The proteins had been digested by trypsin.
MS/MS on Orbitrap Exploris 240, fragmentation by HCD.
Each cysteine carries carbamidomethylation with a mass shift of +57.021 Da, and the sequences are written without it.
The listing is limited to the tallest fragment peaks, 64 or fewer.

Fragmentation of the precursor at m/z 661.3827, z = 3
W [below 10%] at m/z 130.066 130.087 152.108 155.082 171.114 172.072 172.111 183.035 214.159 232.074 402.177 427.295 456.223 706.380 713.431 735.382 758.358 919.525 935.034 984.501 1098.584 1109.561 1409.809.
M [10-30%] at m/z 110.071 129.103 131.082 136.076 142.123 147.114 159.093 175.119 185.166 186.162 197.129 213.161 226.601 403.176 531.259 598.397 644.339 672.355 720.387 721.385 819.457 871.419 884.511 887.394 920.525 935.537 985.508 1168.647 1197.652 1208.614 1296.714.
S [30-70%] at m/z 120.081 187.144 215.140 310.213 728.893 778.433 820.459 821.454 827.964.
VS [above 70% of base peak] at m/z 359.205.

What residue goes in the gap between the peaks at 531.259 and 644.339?
Measured gap 113.080 versus residue mass 113.084: a match to leucine or isoleucine (L/I).

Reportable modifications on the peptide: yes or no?
None.

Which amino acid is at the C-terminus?
Residue: arginine (R).

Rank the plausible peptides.
1. LTIVVISDRDLLLGDPSR	confident

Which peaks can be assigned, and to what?
mz,ion
175.119,y1+
359.205,y3+
531.259,y5+
644.339,y6+
672.355,y12++
728.893,y13++
778.433,y14++
827.964,y15++
884.511,y16++
935.034,y17++
215.140,b2+
427.295,b4+
456.223,y4-H2O+
720.387,y13-NH3++
819.457,y15-NH3++
197.129,b2-H2O+
310.213,b3-H2O+
187.144,a2+
171.114,int(LG)
185.166,int(IV-CO)
213.161,int(IV)
935.537,y17++ isotope